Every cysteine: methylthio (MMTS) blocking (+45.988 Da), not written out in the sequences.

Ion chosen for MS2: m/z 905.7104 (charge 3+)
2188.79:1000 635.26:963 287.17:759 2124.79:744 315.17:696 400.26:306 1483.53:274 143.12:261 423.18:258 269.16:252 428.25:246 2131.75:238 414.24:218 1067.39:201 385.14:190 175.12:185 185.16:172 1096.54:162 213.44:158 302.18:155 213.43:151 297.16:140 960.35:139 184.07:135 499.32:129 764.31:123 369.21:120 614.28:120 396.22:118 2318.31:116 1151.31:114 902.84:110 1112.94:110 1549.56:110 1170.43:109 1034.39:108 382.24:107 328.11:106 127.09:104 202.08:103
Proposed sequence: GSGIIVGPDDSAVDM[+15.9949]DECKEPDVCR (0.99)
Formula: C107H175N29O43S5
Matched intensity: 70%
Bonds covered: 12 of 24
From protein: Fibrillin-1 (Fbn1, Q61554)
Position in protein: 2116-2140
Organism: Mus musculus
Measured neutral mass: 2714.109 Da
Cleavage: one end was not made by the enzyme
Stretches of unproven order: G1-G3, P8-D9, S11-D16, E17-K19, P21-D22, V23-C24
Fragment matches: 175.12 y1 | 423.18 y3 | 635.26 y5 | 764.31 y6 | 1170.43 y9 | 902.84 y15²⁺ | 960.35 y16²⁺ | 2131.75 y18 | 2188.79 y19 | 202.08 b3 | 315.17 b4 | 428.25 b5 | 1483.53 y12-CH4SO | 2124.79 y19-CH4SO | 184.07 b3-H2O | 297.16 b4-H2O | 287.17 a4 | 400.26 a5 | 328.11 internal-PDD | 385.14 internal-GPDD

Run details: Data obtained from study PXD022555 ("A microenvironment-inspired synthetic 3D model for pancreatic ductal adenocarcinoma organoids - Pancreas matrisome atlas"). Sample origin: Mus musculus. Sample conditions: strain: C57BL/6; material: pancreas; health: normal; extract: extracellular matrix proteins. Enzymatic digestion was performed using trypsin. Measurements were performed with Q Exactive HF-X as the instrument.